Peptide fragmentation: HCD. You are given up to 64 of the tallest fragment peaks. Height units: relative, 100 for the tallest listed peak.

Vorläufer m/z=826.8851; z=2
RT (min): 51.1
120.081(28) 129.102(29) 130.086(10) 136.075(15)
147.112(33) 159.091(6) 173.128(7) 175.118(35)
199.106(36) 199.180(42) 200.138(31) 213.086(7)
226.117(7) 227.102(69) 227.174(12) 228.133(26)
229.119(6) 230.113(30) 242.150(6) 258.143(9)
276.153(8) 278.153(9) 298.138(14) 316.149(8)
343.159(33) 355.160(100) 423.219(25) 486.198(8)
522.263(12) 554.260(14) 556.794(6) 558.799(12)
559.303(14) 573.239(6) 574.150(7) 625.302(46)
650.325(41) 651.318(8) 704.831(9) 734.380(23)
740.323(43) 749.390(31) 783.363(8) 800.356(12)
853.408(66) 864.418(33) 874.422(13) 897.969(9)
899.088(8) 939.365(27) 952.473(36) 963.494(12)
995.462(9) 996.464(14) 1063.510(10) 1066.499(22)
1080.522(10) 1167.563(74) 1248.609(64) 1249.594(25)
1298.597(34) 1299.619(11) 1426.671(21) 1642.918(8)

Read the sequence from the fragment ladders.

With m/z 826.8851 and charge 2+, the precursor has a neutral mass of 1651.756 Da.

y ions: C-terminus first, starting mass water plus a proton (19.018):
y1 147.112: +128.094 = K
y2 276.153: +129.041 = E
y3 423.219: +147.066 = F
y4 554.260: +131.041 = M
y5 625.302: +71.042 = A
y6 740.323: +115.021 = D
y7 853.408: +113.085 = L/I
y8 952.473: +99.065 = V
y9 1080.522: +128.049 = Q
y10 1167.563: +87.041 = S
y11 1298.597: +131.034 = M
y12 1426.671: +128.074 = Q
How far from the last y ion to MH+? 226.09 = a gap that fits E + P (order open)

b series, read from the N-terminus, starting from a proton (1.007):
b2 227.102: +226.095 = a gap that fits E + P (order open)
b3 355.160: +128.058 = Q
b4 486.198: +131.038 = M
b5 573.239: +87.041 = S
b7 800.356: +227.117 = a gap that fits L/I + N, or Q + V (order open)

That gives [gap 226.095]QMSQVLDAMFEK; these steps do not settle the rest. L is written for L/I.

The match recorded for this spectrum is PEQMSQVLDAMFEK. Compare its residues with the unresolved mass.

226.095: PE, 226.095 by calculation
The peptide's calculated mass is 1651.759 Da.

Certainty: firm
Peak identities:
- 120.081: imm F
- 129.102: y1-H2O
- 130.086: y1-NH3
- 147.112: y1
- 199.106: a2
- 200.138: int(QV-CO)
- 227.102: b2
- 228.133: int(QV)
- 229.119: int(LD)
- 258.143: y2-H2O
- 276.153: y2
- 355.160: b3
- 423.219: y3
- 486.198: b4
- 554.260: y4
- 573.239: b5
- 625.302: y5
- 704.831: y12-H2O^2+
- 740.323: y6
- 800.356: b7
- 853.408: y7
- 952.473: y8
- 1063.510: y9-NH3
- 1080.522: y9
- 1167.563: y10
- 1298.597: y11
- 1426.671: y12